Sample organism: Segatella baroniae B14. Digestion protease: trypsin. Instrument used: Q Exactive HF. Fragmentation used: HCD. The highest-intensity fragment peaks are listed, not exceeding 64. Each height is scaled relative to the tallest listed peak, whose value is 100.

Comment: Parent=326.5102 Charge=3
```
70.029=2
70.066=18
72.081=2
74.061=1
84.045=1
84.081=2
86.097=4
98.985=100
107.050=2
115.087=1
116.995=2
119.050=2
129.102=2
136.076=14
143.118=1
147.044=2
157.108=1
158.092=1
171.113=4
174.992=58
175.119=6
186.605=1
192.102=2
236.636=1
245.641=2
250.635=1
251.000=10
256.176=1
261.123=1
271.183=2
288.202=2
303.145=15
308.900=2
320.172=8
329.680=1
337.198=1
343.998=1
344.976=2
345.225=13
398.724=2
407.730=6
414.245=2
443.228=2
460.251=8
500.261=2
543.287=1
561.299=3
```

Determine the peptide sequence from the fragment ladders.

The precursor's neutral mass is 976.509 Da, given m/z 326.5102 and charge 3+.

From the C-terminus, the y series, with water plus one proton (19.018) as its origin:
y1 175.119: +156.101 = R
y2 288.202: +113.083 = L/I
y3 345.225: +57.023 = G
y4 460.251: +115.026 = a gap consistent with D
y5 561.299: +101.048 = T
Going from the last y ion to the whole peptide (MH+): 416.22 = an unresolved gap

Combined: [416.22]T[115.026]GLR. These steps give only the mass of each gap. Each L may be isoleucine.

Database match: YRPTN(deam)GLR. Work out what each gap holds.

- YRP: calculated 416.217, observed 416.22
- N(deam): calculated 115.027, observed 115.026
Calculated mass 976.509 Da; observed 976.509 Da.

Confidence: secure
Annotation: 70.066: immonium P; 74.061: immonium T; 86.097: immonium L/I; 136.076: immonium Y; 157.108: y1-H2O; 158.092: y1-NH3; 175.119: y1; 250.635: b4-H2O^2; 288.202: y2; 303.145: b2-NH3; 320.172: b2; 329.680: y6^2; 345.225: y3; 398.724: y7-H2O^2; 407.730: y7^2; 443.228: y4-NH3; 460.251: y4; 500.261: b4-H2O; 543.287: y5-H2O; 561.299: y5